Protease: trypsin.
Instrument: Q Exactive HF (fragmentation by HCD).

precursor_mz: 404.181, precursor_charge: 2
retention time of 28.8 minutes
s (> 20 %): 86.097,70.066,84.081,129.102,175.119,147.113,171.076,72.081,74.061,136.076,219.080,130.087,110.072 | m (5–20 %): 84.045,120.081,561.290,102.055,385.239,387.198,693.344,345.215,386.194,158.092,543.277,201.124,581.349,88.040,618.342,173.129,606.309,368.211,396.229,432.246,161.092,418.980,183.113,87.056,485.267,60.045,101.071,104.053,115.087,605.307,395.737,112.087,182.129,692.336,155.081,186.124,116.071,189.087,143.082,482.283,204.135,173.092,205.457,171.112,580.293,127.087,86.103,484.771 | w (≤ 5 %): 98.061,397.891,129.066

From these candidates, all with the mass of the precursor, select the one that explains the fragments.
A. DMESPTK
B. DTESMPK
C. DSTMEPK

A fits best.

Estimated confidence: confident, 99%
Fragment matches:
ion	m/z
immonium S	60.045
immonium P	70.066
immonium T	74.061
immonium E-H2O	84.045
immonium K-NH3	84.081
a1	88.040
immonium E	102.055
immonium M	104.053
y1-H2O	129.102
y1-NH3	130.087
y1	147.113
a2	219.080
y3	345.215
y4	432.246
y5-H2O	543.277
y5	561.290
y6	692.336